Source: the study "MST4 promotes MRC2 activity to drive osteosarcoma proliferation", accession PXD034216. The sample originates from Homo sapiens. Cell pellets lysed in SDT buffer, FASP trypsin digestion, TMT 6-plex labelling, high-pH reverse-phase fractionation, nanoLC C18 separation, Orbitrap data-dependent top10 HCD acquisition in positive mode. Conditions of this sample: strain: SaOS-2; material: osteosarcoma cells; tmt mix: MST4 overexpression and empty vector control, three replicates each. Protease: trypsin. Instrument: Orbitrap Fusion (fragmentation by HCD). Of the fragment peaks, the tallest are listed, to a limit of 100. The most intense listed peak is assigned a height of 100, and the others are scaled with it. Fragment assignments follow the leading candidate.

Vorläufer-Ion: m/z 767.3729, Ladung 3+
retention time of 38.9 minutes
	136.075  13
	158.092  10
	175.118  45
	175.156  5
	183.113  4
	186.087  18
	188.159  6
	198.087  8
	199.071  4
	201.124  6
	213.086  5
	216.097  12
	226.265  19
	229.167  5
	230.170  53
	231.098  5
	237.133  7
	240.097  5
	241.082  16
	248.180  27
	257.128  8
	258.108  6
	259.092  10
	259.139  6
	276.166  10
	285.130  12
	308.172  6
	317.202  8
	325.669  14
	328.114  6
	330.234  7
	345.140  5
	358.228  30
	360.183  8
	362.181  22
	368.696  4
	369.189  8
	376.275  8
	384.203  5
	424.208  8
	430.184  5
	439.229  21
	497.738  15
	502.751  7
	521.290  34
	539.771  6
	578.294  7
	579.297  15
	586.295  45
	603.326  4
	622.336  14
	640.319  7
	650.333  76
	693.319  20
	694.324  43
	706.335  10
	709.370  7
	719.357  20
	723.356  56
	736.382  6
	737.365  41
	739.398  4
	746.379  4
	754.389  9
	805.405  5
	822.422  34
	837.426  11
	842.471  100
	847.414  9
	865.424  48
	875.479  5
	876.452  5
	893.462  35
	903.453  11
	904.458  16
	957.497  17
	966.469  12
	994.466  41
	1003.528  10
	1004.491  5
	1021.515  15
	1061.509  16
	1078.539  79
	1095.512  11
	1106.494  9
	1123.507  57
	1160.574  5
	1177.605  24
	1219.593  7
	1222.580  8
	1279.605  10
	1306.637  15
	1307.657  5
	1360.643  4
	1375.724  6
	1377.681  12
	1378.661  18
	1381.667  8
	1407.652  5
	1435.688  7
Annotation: 1078.539 y9; 650.333 b3; 1123.507 b7; 723.356 y5; 230.170 intact tag; 865.424 b5; 586.295 y4; 175.118 y1; 994.466 b6; 737.365 b4; 893.462 y7; 822.422 y6; 521.290 b2; 358.228 b1; 1177.605 y10; 362.181 y5++; 439.229 y3; 719.357 b4-H2O; 186.087 int GQ; 241.082 int EE-H2O; 1061.509 y9-NH3; 1021.515 y8; 622.336 a3; 136.075 imm. Y; 966.469 a6; 216.097 int SQ; 837.426 a5; 1095.512 a7; 1279.605 b9; 158.092 y1-NH3; 706.335 y5-NH3; 259.092 int EE; 276.166 y2; 847.414 b5-H2O; 198.087 int SQ-H2O; 1222.580 b8; 709.370 a4; 1435.688 y12; 502.751 y8-NH3++; 330.234 a1; 237.133 int VH; 258.108 int QE; 308.172 int AVH; 259.139 y2-NH3; 539.771 y9++; 231.098 int EE-CO; 1407.652 b10; 345.140 int ESQ; 1004.491 y8-NH3; 384.203 int VHF; 1160.574 y10-NH3; 240.097 int QE-H2O
ID: [+229.1629]-QYESQEEVGQAVHFYTR
How sure: 99%
Elemental formula: C99[13C]4H151N26[15N]O33 | Calculated mass: 2299.1072 Da | Precursor error: -4.5 ppm | Matched intensity: 66% | Bonds covered: 16 of 16 | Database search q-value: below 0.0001 | Protein: Intraflagellar transport protein 140 homolog (IFT140, Q96RY7) | Measured neutral mass: 2299.097 Da | Residues whose order the peaks leave open: none